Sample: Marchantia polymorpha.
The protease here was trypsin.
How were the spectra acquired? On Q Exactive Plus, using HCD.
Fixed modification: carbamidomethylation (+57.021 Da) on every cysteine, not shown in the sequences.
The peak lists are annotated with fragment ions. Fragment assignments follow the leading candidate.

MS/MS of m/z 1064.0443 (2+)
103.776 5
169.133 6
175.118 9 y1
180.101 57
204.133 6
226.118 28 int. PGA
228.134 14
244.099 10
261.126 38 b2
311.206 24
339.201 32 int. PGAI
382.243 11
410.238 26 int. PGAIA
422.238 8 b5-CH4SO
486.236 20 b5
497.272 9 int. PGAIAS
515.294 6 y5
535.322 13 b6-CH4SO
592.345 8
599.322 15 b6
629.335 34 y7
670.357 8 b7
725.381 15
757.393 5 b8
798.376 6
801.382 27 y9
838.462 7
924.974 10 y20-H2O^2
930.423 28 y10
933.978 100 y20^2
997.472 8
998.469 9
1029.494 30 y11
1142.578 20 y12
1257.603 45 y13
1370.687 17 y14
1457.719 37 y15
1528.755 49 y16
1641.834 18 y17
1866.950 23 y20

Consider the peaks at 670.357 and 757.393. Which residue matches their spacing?
The separation is 87.036, consistent with serine (S) at residue mass 87.032.

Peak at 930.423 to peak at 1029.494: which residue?
The distance between the peaks is 99.071, which fits the residue mass of valine (V), 99.068.

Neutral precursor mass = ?
It is 2126.074 Da, since (m/z − 1.00728) × 2 gives that value.

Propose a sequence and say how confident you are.
1. LM[Oxidation]PGAIASIDIVEGDGGPGSVR (very strong, 99%)

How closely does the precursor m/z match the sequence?
We calculate m/z 1064.0412, so the error is +3.0 ppm.

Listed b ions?
b2, b5, b6, b7 and b8.

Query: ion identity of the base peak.
The peak at m/z 933.978 is the ion y20^2, which here means the last 20 residues (PGAIASIDIVEGDGGPGSVR), charge 2+.